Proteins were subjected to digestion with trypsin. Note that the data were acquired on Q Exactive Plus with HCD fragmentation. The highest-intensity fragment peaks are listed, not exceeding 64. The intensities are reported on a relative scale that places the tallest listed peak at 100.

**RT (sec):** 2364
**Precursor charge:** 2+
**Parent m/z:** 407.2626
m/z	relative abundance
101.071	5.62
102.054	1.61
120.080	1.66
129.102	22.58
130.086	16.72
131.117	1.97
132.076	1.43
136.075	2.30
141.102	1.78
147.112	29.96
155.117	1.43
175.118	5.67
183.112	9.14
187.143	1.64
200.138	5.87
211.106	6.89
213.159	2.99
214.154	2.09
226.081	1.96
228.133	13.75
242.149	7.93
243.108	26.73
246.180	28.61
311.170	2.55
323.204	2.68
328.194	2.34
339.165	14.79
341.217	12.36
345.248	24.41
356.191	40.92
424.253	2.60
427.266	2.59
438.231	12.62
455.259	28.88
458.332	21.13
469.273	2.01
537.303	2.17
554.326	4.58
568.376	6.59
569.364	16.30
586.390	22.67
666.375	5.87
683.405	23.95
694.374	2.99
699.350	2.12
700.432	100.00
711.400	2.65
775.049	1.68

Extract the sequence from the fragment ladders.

In neutral form, the 2+ precursor at m/z 407.2626 has a mass of 812.511 Da.

y series, read from the C-terminus, beginning at water plus a proton (19.018):
y1 147.112: +128.094 = K
y2 246.180: +99.068 = V
y3 345.248: +99.068 = V
y4 458.332: +113.084 = L/I
y5 586.390: +128.058 = Q
y6 700.432: +114.042 = N
The last y ion falls 113.09 short of MH+, which corresponds to L/I

Here is the b series, read from the N-terminus and starting from a proton (1.007):
b2 228.133: +227.126 = perhaps A + R, or L/I + N, or Q + V (order unknown)
b3 356.191: +128.058 = Q
b4 469.273: +113.082 = L/I
Last b ion to whole peptide (MH+, less water): 326.23 = a gap of unknown composition

The peptide that matches is INQLVVK, with a calculated mass of 812.512 Da. The masses do not tell L from I, so that choice is not read from the ladders.

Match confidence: 0.99
Fragment matches: imm. Q (101.07); y1-H2O (129.10); y1-NH3 (130.09); y1 (147.11); a2 (200.14); b2-NH3 (211.11); internal LV (213.16); internal QL-CO (214.15); b2 (228.13); internal QL (242.15); internal NQ (243.11); y2 (246.18); a3 (328.19); b3-NH3 (339.17); internal QLV (341.22); y3 (345.25); b3 (356.19); internal NQLV (455.26); y4 (458.33); b4 (469.27); y5-NH3 (569.36); y5 (586.39); y6-NH3 (683.41); y6 (700.43)